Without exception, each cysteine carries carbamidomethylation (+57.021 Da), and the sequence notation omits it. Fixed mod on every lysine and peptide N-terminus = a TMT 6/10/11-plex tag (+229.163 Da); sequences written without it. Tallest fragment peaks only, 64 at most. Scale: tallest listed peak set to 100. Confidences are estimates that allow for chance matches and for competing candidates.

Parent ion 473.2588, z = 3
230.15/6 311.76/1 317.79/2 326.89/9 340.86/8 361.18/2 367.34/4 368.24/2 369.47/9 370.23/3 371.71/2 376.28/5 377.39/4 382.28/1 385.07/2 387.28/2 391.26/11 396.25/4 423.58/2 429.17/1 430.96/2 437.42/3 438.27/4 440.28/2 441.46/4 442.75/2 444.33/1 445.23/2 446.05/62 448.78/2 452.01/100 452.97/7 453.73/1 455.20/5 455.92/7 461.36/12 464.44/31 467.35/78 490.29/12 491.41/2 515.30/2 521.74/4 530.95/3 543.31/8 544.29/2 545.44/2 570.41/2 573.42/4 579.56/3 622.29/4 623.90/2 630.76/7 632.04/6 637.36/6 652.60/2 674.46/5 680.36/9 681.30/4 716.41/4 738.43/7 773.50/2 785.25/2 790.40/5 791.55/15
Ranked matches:
1) QNAHTM[+15.9949]NK [confident, 99%]
Mods: oxidation on M6
Chemical formula: C53[13C]8H102N16[15N]2O18S
Calculated monoisotopic mass: 1416.7549 Da
Share of listed intensity explained: 39%
Backbone bonds with an ion: 6 of 7
Protein match: Nebulin (Neb, A0A571BF58)
Position in protein: 2222-2229
Precursor neutral mass: 1416.755 Da
Explained peaks: 340.86 (b4^2+), 369.47 (y4^2+), 376.28 (y1), 391.26 (b5^2+), 438.27 (y5^2+), 455.20 (b2-17), 464.44 (b6^2+), 467.35 (prec-18^3+), 490.29 (y2), 491.41 (y2 13C), 530.95 (y7^2+), 543.31 (b3), 544.29 (b3 13C), 637.36 (y3), 680.36 (b4), 681.30 (b4 13C), 738.43 (y4)

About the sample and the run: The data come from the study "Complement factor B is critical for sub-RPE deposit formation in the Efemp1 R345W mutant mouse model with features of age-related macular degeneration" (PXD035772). Species sampled: Mus musculus. The proteins had been digested by trypsin. Fragmentation by CID; spectra measured on Orbitrap Fusion Lumos. Expect fragment mass errors of up to 0.5 m/z.